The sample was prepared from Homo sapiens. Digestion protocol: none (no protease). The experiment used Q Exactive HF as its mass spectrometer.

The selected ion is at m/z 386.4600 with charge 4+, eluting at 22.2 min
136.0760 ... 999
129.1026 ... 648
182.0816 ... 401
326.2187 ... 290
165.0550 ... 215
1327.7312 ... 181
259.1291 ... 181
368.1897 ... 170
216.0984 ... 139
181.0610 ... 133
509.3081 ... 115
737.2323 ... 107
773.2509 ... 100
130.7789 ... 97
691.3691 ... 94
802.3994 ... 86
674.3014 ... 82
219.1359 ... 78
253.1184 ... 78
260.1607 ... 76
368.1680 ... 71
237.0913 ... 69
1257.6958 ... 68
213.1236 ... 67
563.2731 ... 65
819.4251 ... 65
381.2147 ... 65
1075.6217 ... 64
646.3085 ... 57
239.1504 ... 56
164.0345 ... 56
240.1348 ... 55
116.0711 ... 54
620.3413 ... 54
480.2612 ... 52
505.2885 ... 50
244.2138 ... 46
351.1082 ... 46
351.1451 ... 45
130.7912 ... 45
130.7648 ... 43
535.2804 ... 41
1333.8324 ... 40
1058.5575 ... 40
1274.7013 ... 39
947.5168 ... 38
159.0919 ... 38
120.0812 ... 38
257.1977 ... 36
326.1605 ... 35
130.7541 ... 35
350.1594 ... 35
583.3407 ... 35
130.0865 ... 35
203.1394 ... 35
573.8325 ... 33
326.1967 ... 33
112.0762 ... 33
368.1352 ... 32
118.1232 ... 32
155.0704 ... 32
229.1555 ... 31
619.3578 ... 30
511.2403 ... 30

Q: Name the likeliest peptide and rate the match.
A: {"SQWRGYKQKKAY": "99%"}

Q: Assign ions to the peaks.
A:
136.0760,imm. Y
182.0816,y1
1327.7312,y10
216.0984,b2
509.3081,y4
253.1184,y2
563.2731,int. WRGY
381.2147,y3
620.3413,y5-NH3
505.2885,int. RGYK
159.0919,imm. W